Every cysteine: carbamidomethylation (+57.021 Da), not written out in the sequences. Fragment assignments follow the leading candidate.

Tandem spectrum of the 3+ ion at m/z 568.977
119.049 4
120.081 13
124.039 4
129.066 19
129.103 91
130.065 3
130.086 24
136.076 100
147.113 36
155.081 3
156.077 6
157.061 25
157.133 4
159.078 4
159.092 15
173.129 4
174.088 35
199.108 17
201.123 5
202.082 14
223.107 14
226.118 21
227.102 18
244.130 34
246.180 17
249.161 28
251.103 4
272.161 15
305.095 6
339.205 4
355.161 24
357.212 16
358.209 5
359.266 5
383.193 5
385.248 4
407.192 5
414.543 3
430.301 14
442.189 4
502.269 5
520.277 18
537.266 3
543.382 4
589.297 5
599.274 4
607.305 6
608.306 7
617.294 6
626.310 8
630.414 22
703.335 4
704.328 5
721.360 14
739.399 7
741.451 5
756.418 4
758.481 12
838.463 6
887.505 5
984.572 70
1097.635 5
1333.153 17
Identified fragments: 136.076 (imm Y) | 129.103 (y1-H2O+) | 984.572 (y9+) | 147.113 (y1+) | 174.088 (a2+) | 244.130 (DK internal) | 355.161 (PEQ internal) | 130.086 (y1-NH3+) | 630.414 (y6+) | 520.277 (YDKI internal) | 227.102 (PE internal) | 199.108 (PE-CO internal) | 246.180 (y2+) | 357.212 (DKI internal) | 272.161 (SLA internal) | 721.360 (b6+) | 202.082 (b2+) | 223.107 (SY-CO internal) | 430.301 (y4+) | 758.481 (y7+) | 626.310 (PEQSLA internal) | 359.266 (y3+) | 201.123 (SL internal) | 887.505 (y8+) | 407.192 (YDK internal) | 741.451 (y7-NH3+) | 1097.635 (y10+) | 704.328 (b6-NH3+) | 173.129 (SL-CO internal) | 543.382 (y5+) | 442.189 (PEQS internal) | 251.103 (SY internal) | 703.335 (b6-H2O+)
Rank 1: NSYDKIPEQSLALVK
Conf.: confident
Formula: C76H125N19O25
Calculated mass: 1703.9094 Da
Share of listed intensity explained: 73%
Bonds covered: 11 of 14
Source protein: Importin N-terminal domain-containing protein (SMACR_02551, A0A8S8ZGY0)
Species: Sordaria macrospora
Residues whose order the peaks leave open: N1-S2, Y3-K5

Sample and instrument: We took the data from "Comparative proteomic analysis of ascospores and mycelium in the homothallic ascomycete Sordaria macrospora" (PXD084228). The sample originates from Sordaria macrospora. Experimental condition: genotype: wild type; medium: SWG medium. Digestion enzyme: trypsin. Instrument = Q Exactive HF; fragmentation = HCD.